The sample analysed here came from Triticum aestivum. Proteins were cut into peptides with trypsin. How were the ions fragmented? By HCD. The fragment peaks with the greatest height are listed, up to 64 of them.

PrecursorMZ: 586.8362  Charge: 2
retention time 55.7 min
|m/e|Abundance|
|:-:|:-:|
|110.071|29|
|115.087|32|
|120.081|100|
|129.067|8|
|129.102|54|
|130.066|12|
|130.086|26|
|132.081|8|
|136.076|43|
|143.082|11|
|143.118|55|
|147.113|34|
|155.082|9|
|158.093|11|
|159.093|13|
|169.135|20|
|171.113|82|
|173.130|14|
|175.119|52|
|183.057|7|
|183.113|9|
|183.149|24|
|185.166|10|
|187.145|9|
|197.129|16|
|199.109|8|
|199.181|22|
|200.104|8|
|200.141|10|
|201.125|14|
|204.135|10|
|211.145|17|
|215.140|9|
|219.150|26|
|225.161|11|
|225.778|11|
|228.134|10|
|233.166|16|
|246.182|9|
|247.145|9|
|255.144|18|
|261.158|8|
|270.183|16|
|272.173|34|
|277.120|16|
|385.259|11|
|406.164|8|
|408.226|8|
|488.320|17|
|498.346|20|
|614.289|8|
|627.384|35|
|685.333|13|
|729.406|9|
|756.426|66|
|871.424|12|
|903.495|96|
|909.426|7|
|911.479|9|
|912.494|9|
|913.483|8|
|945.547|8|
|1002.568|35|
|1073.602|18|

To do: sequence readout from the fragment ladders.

Converting the precursor at m/z 586.8362 (2+) to neutral mass gives 1171.658 Da.

The y series goes from the C-terminus, and its starting value is water plus a proton (19.018):
y1 175.119: +156.101 = R
y2 272.173: +97.054 = P
y3 385.259: +113.086 = L/I
y4 498.346: +113.087 = L/I
y5 627.384: +129.038 = E
y6 756.426: +129.042 = E
y7 903.495: +147.069 = F
y8 1002.568: +99.073 = V
y9 1073.602: +71.034 = A
Gap from the last y ion to MH+: 99.06 = V

From the N-terminus, the b series, with one proton (1.007) as its origin:
b2 171.113: +170.106 = a gap, perhaps A + V, or G + L/I
b3 270.183: +99.070 = V

VAVFEELLPR is the matched peptide, and its calculated mass is 1171.660 Da. Note that the steps do not separate L from I.

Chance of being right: 99%
Peak identities: {"immonium F": 120.081, "a2": 143.118, "y1-NH3": 158.093, "b2": 171.113, "y1": 175.119, "internal-LP-CO": 183.149, "internal-LP": 211.145, "internal-VF-CO": 219.150, "internal-VF": 247.145, "y2-NH3": 255.144, "b3": 270.183, "y2": 272.173, "internal-FE": 277.120, "y3": 385.259, "internal-FEE": 406.164, "y4": 498.346, "y5": 627.384, "y6": 756.426, "y7": 903.495, "y8": 1002.568, "y9": 1073.602}